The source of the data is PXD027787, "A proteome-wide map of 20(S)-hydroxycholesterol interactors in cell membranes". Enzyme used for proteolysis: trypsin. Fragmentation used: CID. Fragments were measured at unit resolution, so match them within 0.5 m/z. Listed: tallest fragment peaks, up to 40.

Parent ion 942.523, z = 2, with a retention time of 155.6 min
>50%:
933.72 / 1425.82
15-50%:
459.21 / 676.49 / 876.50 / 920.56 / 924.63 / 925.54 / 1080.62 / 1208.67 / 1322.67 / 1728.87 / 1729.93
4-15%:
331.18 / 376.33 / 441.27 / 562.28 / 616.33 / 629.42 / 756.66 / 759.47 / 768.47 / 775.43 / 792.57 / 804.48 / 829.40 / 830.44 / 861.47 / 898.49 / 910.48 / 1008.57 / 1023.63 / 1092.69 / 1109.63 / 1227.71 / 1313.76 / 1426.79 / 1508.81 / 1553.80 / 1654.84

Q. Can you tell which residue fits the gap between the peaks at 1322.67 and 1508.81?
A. The match is tryptophan (W): gap 186.14, residue mass 186.08.

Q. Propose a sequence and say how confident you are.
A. {"(+229.16)-TQPTFGFTVNWK(+229.16)": "99%"}

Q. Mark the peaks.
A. b1 = 331.18 | y1 = 376.33 | b2-18 = 441.27 | b2 = 459.21 | y2 = 562.28 | a4 = 629.42 | y3 = 676.49 | y11-18^2 = 768.47 | y4 = 775.43 | b5 = 804.48 | b6 = 861.47 | y5 = 876.50 | p-18^2 = 933.72 | b7 = 1008.57 | y6 = 1023.63 | y7 = 1080.62 | b8 = 1109.63 | b9 = 1208.67 | y8 = 1227.71 | b10 = 1322.67 | y10 = 1425.82 | y10 M+1 = 1426.79 | b11 = 1508.81 | y11 = 1553.80

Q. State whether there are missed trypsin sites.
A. No site was missed.

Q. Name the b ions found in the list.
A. b1, b2, b5, b6, b7, b8, b9, b10 and b11.